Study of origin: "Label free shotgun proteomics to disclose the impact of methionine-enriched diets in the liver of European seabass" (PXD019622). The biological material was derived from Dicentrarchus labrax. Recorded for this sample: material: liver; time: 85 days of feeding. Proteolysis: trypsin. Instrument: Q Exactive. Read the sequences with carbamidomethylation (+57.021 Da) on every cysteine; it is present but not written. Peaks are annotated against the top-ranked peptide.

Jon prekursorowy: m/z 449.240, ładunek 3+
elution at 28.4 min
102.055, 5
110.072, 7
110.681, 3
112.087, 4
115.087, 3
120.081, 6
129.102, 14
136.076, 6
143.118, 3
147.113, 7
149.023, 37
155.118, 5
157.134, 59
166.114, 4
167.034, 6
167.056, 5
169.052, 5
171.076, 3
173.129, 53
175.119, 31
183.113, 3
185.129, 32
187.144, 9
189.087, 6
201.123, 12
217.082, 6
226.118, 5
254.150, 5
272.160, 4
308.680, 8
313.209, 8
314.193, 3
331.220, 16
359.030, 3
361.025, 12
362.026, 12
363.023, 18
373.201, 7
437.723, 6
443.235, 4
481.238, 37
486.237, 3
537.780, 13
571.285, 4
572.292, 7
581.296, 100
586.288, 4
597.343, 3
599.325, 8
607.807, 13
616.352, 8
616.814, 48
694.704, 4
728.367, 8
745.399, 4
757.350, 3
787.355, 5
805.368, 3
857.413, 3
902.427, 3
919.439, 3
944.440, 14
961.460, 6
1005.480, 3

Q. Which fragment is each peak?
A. [(175.119, "y1 +R"), (331.220, "y2 +R"), (166.114, "y2++"), (616.352, "y5 +GVE"), (308.680, "y5++"), (745.399, "y6 +E"), (373.201, "y6++"), (437.723, "y7++ +E"), (481.238, "y8++ +S"), (537.780, "y9++ +I"), (581.296, "y10++ +S"), (616.814, "y11++ +A"), (185.129, "b2 +LA"), (272.160, "b3 +S"), (313.209, "y2-H2O"), (314.193, "y2-NH3"), (599.325, "y5-NH3"), (728.367, "y6-NH3"), (857.413, "y7-NH3"), (944.440, "y8-NH3"), (572.292, "y10-H2O++"), (607.807, "y11-H2O++"), (254.150, "b3-H2O"), (157.134, "a2"), (443.235, "parent-H2O+++"), (173.129, "internal-SI-CO"), (183.113, "internal-SI-H2O"), (189.087, "internal-SE-CO"), (201.123, "internal-SI"), (217.082, "internal-SE"), (102.055, "imm E"), (112.087, "imm R-NH3")]

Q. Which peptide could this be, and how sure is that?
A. LASISEEGVERR
Confidence: very strong, 99%